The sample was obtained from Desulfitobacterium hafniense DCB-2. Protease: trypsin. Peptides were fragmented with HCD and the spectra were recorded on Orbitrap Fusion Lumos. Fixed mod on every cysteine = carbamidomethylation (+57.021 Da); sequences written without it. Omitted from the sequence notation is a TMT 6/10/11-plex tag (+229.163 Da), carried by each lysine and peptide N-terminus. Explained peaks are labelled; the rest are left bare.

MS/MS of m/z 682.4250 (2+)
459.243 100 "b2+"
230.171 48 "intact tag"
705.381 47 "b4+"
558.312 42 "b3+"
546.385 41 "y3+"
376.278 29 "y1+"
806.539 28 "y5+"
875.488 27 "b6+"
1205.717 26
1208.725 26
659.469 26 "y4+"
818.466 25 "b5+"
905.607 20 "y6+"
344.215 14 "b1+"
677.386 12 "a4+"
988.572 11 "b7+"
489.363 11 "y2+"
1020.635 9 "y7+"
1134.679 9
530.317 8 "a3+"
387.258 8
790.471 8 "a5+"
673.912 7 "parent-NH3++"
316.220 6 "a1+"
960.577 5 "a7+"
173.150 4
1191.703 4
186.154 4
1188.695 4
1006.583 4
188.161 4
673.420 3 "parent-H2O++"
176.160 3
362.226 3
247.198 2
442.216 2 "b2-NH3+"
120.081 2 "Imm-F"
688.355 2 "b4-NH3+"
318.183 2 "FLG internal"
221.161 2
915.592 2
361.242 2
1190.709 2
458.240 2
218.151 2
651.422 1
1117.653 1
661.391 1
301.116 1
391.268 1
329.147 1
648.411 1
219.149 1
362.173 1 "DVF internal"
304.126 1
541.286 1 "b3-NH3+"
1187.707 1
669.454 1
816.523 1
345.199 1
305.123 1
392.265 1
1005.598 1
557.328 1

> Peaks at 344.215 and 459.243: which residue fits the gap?
The residue mass of aspartate (D) is 115.027, which matches the gap of 115.028.

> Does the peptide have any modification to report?
No, nothing to report.

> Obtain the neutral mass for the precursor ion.
That works out to 1362.835 Da: (m/z − 1.00728) × 2.

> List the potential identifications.
* NDVFLGLK, probability 99%